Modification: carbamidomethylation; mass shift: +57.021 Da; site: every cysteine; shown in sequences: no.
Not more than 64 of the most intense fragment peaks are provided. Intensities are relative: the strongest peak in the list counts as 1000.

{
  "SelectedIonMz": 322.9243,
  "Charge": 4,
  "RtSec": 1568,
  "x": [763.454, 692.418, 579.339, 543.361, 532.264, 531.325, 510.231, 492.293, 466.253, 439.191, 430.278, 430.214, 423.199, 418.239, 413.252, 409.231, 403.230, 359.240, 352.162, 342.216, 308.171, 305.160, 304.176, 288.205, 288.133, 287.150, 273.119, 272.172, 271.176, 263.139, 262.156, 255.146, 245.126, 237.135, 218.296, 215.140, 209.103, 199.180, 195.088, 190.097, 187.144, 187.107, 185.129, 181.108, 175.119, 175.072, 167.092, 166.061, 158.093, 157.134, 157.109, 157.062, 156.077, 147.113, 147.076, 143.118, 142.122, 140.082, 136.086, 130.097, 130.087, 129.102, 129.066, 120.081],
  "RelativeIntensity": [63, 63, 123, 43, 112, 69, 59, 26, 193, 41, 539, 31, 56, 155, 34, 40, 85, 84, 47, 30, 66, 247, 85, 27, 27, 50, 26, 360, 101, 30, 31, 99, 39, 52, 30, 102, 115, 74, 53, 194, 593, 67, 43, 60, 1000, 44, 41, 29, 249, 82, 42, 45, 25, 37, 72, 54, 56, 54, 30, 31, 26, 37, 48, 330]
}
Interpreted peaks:
175.12 y(1) +R
272.17 y(2) +P
409.23 y(3) +H
466.25 y(4) +G
579.34 y(5) +L
692.42 y(6) +L
763.45 y(7) +A
175.07 b(2) +SS
157.11 y(1)-H2O
158.09 y(1)-NH3
255.15 y(2)-NH3
157.06 b(2)-H2O
147.08 a(2)
308.17 internal VHA
352.16 internal DVH
423.20 internal DVHA
439.19 internal SDVH
Peptide: SSDVHALLGHPR
Match confidence: almost certain, 99%
Modified residues: none | Monoisotopic mass: 1287.6684 Da | Explained intensity: 38% | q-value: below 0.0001 | Species: Proteus mirabilis

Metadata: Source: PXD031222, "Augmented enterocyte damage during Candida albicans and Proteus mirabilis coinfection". Species listed for the study: Candida albicans and Proteus mirabilis HI4320. Experimental condition: strain: HI4320; medium: KBM cell culture medium; treatment: none (unconditioned medium); time: 5 h. Cleaved with trypsin. The instrument in this experiment was Q Exactive HF.